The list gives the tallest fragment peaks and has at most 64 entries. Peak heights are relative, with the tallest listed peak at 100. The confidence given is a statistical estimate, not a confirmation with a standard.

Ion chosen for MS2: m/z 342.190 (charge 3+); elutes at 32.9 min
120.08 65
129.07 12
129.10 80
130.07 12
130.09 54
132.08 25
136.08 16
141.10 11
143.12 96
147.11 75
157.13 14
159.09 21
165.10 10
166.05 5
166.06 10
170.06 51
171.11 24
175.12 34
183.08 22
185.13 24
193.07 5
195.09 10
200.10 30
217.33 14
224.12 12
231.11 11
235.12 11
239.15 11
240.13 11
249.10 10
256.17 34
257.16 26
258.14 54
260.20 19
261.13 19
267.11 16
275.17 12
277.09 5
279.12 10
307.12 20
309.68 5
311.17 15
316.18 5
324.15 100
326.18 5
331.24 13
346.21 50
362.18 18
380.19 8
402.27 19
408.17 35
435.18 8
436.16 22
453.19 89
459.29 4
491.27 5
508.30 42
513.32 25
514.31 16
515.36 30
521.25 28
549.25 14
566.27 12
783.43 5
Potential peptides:
1. WHELLAQK [99%]
Mods: none; Formula: C48H73N13O12; Calculated monoisotopic mass: 1023.5502 Da; Bond coverage: 6 of 7; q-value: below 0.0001; Protein: Acid ceramidase (Asah1, Q9WV54)
Annotation: 147.11 (y(1)+), 275.17 (y(2)+), 346.21 (y(3)+), 459.29 (y(4)+), 324.15 (b(2)+), 453.19 (b(3)+), 566.27 (b(4)+), 129.10 (y(1)-H2O+), 130.09 (y(1)-NH3+), 257.16 (y(2)-H2O+), 258.14 (y(2)-NH3+), 435.18 (b(3)-H2O+), 362.18 (internal HEL-H2O), 380.19 (internal HEL), 159.09 (immonium W)

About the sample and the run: Sample organism: Mus musculus. The sample: material: prostate; treatment: untreated; time: 8 weeks. Proteins were digested with trypsin. Measured on Q Exactive (HCD).